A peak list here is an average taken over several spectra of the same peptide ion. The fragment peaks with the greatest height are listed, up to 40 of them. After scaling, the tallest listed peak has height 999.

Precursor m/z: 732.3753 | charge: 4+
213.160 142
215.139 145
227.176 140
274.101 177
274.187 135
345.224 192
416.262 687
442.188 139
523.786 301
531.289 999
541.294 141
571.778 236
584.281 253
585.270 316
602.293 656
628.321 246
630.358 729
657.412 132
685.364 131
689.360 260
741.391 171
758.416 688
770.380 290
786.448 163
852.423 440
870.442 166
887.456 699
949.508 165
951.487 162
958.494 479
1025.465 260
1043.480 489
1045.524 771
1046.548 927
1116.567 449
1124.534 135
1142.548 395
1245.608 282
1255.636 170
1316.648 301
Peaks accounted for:
ion	m/z
y_2	274.187
y_3	345.224
y_4	416.262
y_5	531.289
y_6	630.358
y_7	758.416
y_8	887.456
y_9	958.494
y_10	1045.524
y_11	1116.567
y_12	1245.608
y_13	1316.648
b_5	602.293
b_7	770.380
b_10	1043.480
b_11	1142.548
b_12	1255.636
y_7-NH3	741.391
b_5-H2O	584.281
b_5-NH3	585.270
b_10-H2O	1025.465
b_11-H2O	1124.534
VL internal	213.160
LL internal	227.176
TGD internal	274.101
PATGD internal	442.188
Interpretation: QPVYNPATGDVLLEIAEASAEQVDAAVR, 99%
Mods: none | Elemental formula: C127H204N34O45 | Intensity explained: 74%

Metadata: Derived from Escherichia coli. The spectra were recorded with HCD fragmentation.